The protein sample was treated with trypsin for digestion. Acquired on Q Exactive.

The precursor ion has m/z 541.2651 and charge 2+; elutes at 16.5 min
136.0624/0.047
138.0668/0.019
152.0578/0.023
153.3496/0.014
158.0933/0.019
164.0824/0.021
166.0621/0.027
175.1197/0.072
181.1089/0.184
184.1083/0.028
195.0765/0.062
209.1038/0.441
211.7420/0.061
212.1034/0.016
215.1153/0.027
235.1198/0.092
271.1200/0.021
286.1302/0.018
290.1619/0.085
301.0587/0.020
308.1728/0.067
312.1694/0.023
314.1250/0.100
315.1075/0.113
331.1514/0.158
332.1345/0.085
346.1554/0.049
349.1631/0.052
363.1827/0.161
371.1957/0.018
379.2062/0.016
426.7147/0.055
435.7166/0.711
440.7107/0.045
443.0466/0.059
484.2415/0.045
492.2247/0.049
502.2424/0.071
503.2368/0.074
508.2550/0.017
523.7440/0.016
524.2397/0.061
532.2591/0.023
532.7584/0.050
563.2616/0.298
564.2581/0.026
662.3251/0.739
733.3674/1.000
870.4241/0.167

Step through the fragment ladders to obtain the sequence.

Precursor record: m/z 541.2651 | charge 2+ | neutral mass 1080.516 Da.

y ions, from the C-terminus, starting at water plus a proton (19.018):
y1 175.1197: +156.1019 = R
y3 363.1827: +188.0630 = perhaps G + M, or S + T (order unknown)
y4 492.2247: +129.0420 = E
y5 563.2616: +71.0369 = A
y6 662.3251: +99.0635 = V
y7 733.3674: +71.0423 = A
y8 870.4241: +137.0567 = H
Whole peptide (MH+) minus the last y ion: 211.10 = perhaps N + P (order unknown)

b ions, from the N-terminus, starting at a proton (1.007):
b2 212.1034: +211.0961 = perhaps N + P (order unknown)
b3 349.1631: +137.0597 = H

Reading, N- to C-terminus: {211.0961}HAVAE{188.0630}R (unresolved stretches are given as masses).

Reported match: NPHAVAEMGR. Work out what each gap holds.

NP accounts for the 211.0961 gap (calc. 211.096).
MG accounts for the 188.0630 gap (calc. 188.062).
Peptide mass: 1080.513 Da (calculated).

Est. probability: 0.99
Peak labels:
y1-NH3	158.0933
y1	175.1197
HA-CO internal	181.1089
a2	184.1083
b2-NH3	195.0765
HA internal	209.1038
b2	212.1034
y2-NH3	215.1153
PH internal	235.1198
HAV internal	308.1728
b3-H2O	331.1514
b3-NH3	332.1345
y3-NH3	346.1554
b3	349.1631
y3	363.1827
AVAE internal	371.1957
y8-H2O²⁺	426.7147
y8²⁺	435.7166
y9²⁺	484.2415
y4	492.2247
b5-NH3	502.2424
p-H2O²⁺	532.2591
p-NH3²⁺	532.7584
y5	563.2616
y6	662.3251
y7	733.3674
y8	870.4241